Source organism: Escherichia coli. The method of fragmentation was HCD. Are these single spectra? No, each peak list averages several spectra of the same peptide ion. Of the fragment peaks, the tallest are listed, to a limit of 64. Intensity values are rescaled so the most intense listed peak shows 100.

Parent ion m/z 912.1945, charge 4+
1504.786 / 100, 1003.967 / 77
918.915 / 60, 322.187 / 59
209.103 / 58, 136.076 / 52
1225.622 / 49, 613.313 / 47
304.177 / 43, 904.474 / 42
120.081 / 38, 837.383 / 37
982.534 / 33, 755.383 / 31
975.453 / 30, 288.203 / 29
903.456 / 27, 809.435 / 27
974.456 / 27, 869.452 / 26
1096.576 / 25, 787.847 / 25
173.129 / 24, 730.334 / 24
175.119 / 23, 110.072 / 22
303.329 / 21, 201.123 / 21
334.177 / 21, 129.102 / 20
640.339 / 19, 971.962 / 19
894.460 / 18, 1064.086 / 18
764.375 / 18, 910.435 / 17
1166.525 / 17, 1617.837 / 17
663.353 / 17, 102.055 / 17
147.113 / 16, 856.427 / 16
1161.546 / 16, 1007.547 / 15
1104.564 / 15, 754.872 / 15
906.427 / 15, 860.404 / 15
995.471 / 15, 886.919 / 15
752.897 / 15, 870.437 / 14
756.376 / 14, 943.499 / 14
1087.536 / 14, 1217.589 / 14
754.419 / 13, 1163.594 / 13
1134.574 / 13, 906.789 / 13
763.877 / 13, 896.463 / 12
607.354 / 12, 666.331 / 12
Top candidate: SLGIHVFDLNEVDSLGIYVDGADEINGHMQM[+15.9949]IK
Reliability: 70%
Alternative assignments: SLGIHVFDLNEVDSLGIYVDGADEINGHM[+15.9949]QMIK (30%)
Too few site-determining ions to place the modification firmly.
Annotation under the best match: E immonium = 102.055, H immonium = 110.072, F immonium = 120.081, y_1-H2O = 129.102, Y immonium = 136.076, y_1 = 147.113, a_2 = 173.129, b_2 = 201.123, b_6^2+ = 304.177, internal GIY = 334.177, b_6 = 607.354, b_11^2+ = 613.313, y_5 = 666.331, y_13^2+ = 730.334, b_7 = 754.419, b_14-H2O^2+ = 754.872, b_14^2+ = 763.877, b_14^2+ 13C = 764.375, y_14^2+ = 787.847, y_15^2+ = 837.383, y_7 = 860.404, b_8 = 869.452, y_16-CH4SO^2+ = 886.919, b_17-H2O^2+ = 896.463, y_16^2+ = 918.915, y_18-CH4SO^2+ = 971.962, y_8 = 974.456, y_17^2+ = 975.453, b_9 = 982.534, y_18^2+ = 1003.967, y_9 = 1087.536, b_10 = 1096.576, y_21^2+ = 1161.546, b_11 = 1225.622